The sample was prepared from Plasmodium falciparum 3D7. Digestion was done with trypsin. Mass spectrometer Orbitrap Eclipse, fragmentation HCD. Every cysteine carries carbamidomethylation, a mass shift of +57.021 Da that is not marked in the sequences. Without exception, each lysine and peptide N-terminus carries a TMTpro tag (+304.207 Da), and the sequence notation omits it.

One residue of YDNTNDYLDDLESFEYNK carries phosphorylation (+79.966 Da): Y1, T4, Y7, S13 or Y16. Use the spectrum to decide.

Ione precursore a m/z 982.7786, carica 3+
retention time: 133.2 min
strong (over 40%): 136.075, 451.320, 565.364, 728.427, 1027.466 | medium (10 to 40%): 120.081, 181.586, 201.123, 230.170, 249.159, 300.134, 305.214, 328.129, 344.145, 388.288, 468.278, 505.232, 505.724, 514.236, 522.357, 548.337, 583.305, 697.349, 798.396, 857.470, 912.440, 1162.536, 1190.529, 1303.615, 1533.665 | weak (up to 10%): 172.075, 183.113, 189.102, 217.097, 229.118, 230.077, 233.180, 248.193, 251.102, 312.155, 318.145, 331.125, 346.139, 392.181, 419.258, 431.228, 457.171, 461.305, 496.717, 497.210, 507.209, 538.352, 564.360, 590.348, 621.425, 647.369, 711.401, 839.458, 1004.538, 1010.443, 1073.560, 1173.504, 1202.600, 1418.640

The modified residue is S13: YDNTNDYLDDLES[Phospho]FEYNK. The assignment to S13 agrees with y3 at 728.427, y4 at 857.470 and y5 at 1004.538, while the assignment to Y16 does not. There is a fit between b7 at 1190.529, b8 at 1303.615 and b10 at 1533.665 and S13, and none between b7 at 1190.529, b8 at 1303.615 and b10 at 1533.665 and Y7. Putting the modification on S13 matches b4 at 798.396, b6 at 1027.466 and b7 at 1190.529; putting it on T4 does not.

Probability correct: 99%
Peak labels: b6 (1027.466), Y immonium (136.075), y1 (451.320), y3 (728.427), y2 (565.364), b7 (1190.529), b2 (583.305), tag ion (305.214), b3 (697.349), b1 (468.278), b4 (798.396), y4 (857.470), F immonium (120.081), b5 (912.440), b10 (1533.665), LD-CO internal (201.123), LDD internal (344.145), b8 (1303.615), y2-NH3 (548.337), a7 (1162.536), b6-NH3 (1010.443), y6-H3PO4 (1073.560), LD internal (229.118), b9 (1418.640), y7-H3PO4 (1202.600), b7-NH3 (1173.504), DNT internal (331.125), y4-H2O (839.458), DN internal (230.077), y5 (1004.538), DYLD internal (507.209), y3-NH3 (711.401), DYL internal (392.181)